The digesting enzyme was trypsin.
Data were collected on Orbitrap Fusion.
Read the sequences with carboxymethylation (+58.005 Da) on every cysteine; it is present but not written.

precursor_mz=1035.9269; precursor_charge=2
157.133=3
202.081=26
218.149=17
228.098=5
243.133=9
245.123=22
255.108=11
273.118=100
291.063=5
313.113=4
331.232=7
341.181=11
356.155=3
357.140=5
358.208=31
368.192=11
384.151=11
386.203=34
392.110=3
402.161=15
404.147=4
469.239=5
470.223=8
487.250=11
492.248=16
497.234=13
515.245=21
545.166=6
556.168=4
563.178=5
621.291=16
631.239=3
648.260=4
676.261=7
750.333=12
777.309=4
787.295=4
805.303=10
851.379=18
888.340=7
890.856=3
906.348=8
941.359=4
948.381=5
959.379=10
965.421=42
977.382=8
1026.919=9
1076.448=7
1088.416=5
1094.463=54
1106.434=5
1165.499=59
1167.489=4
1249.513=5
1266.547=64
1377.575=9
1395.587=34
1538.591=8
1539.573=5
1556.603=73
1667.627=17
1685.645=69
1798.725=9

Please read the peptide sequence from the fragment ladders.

The precursor has m/z 1035.9269 and charge 2+, which gives a neutral mass of 2069.839 Da.

y ions read from the C-terminal end; the starting point is water plus a proton (19.018):
y2 218.149: +199.131 = a gap that fits A + K (order open)
y3 331.232: +113.083 = L/I
y4 492.248: +161.016 = C(+58.01)
y5 621.291: +129.043 = E
y6 750.333: +129.042 = E
y7 851.379: +101.046 = T
y8 965.421: +114.042 = N
y9 1094.463: +129.042 = E
y10 1165.499: +71.036 = A
y11 1266.547: +101.048 = T
y12 1395.587: +129.040 = E
y13 1556.603: +161.016 = C(+58.01)
y14 1685.645: +129.042 = E
y15 1798.725: +113.080 = L/I
How far from the last y ion to MH+? 272.12 = an unassigned stretch

b-ion series, N-terminus onward, starting at 1.007 (a proton):
b? 202.081: +201.074 = a gap that fits N + S (order open)
b? 273.118: +71.037 = A
b? 386.203: +113.085 = L/I
b? 515.245: +129.042 = E
b? 676.261: +161.016 = C(+58.01)
b? 805.303: +129.042 = E
b? 906.348: +101.045 = T
b? 977.382: +71.034 = A
b? 1106.434: +129.052 = E

So far the sequence reads <gap 201.074>ALECETAENTEECL<gap 199.131>, with masses in place of the unread parts. Any L could be I.

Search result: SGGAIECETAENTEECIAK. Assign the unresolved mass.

201.074 Da is SGG, whose residues add up to 201.075.
199.131 Da is AK, whose residues add up to 199.132.
Calculated mass 2069.841 Da; observed 2069.839 Da.

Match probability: 99%
What each peak is: y2 (218.149); y3 (331.232); y4 (492.248); y5 (621.291); y6 (750.333); y7 (851.379); y8 (965.421); y9 (1094.463); y10 (1165.499); y11 (1266.547); y12 (1395.587); y13 (1556.603); y14 (1685.645); y15 (1798.725); b3 (202.081); b4 (273.118); b5 (386.203); b6 (515.245); b7 (676.261); b8 (805.303); b9 (906.348); b10 (977.382); b11 (1106.434); y9-H2O (1076.448); y11-NH3 (1249.513); y12-H2O (1377.575); y13-H2O (1538.591); y13-NH3 (1539.573); y14-H2O (1667.627); y15-H2O²⁺ (890.856); b4-H2O (255.108); b5-H2O (368.192); b6-H2O (497.234); b8-H2O (787.295); b9-H2O (888.340); b10-H2O (959.379); b11-H2O (1088.416); a4 (245.123); a5 (358.208); a6 (487.250); a7 (648.260); a8 (777.309); precursor-H2O²⁺ (1026.919); internal-IE (243.133); internal-EC (291.063); internal-CET (392.110); internal-IEC (404.147)